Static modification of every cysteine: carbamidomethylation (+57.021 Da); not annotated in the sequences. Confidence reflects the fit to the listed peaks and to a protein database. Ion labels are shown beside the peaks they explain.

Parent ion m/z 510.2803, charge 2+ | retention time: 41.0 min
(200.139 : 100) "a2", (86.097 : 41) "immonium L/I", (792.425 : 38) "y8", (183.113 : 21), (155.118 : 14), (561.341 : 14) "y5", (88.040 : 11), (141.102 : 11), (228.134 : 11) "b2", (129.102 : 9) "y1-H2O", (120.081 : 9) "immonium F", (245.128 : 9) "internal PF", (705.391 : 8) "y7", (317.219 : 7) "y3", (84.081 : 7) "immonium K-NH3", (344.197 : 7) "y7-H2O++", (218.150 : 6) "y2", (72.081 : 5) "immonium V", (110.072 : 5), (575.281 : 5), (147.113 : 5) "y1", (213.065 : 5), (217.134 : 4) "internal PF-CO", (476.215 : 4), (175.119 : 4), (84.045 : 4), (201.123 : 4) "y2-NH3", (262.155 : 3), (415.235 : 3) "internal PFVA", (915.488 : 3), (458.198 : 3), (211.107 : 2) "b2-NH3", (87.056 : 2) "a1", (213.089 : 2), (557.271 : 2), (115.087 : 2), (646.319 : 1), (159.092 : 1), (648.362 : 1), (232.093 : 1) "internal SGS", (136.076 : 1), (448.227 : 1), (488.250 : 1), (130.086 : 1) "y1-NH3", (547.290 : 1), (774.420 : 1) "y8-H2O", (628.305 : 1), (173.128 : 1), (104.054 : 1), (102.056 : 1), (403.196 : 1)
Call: NISGSPFVAK
Match confidence: 99%
Modified residues: none | Molecular formula: C46H74N12O14 | Matched intensity: 72% | Cleavages seen: 6 of 9 | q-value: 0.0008 | Source protein: Uncharacterized protein (DPMN_118122, A0A9D4JN80) | Protein positions: 3137-3146 | Protein's organism: Dreissena polymorpha | Observed mass: 1018.546 Da | Order not shown by the fragments: N1-I2, G4-S5, P6-F7

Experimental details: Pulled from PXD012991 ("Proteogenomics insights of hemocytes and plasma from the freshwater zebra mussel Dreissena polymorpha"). The sample under study is from Dreissena polymorpha. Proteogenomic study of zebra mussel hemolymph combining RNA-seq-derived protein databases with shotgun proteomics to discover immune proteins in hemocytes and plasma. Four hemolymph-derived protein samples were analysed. Cleavage enzyme: trypsin. What were the spectra measured on? Q Exactive.